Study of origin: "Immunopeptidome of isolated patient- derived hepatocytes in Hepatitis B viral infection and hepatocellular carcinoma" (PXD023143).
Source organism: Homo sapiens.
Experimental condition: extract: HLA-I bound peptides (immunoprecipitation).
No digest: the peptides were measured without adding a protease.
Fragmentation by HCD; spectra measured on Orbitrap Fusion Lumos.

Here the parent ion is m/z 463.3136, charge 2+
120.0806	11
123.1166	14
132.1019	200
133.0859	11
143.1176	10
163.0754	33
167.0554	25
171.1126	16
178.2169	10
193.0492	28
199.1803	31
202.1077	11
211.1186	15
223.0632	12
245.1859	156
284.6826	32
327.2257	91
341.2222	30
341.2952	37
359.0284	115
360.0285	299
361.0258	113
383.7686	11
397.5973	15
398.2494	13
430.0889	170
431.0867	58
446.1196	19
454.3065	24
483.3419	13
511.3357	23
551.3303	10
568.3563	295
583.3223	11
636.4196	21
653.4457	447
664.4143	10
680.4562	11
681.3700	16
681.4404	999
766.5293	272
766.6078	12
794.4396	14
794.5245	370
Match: ARLGLGLLL [high, 99%]
Formula: C43H80N12O10 | Calculated mass: 924.6120 Da | Explained intensity: 71% | Bonds covered: 5 of 8 | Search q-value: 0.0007 | Protein: Signal transducer CD24 (CD24, P25063) | Position in protein: 7-15 | Organism: Homo sapiens | Stretches of unproven order: A1-G4
Fragment matches: 132.1019: y1 | 143.1176: internal-LG-28 | 171.1126: internal-LG | 211.1186: b2-17 | 245.1859: y2 | 284.6826: b6^2+ | 341.2222: b7^2+ | 398.2494: b4 | 454.3065: parent-18^2+ | 483.3419: a5 | 511.3357: b5 | 551.3303: b6-17 | 568.3563: b6 | 653.4457: a7 | 664.4143: b7-17 | 681.4404: b7 | 766.5293: a8 | 794.5245: b8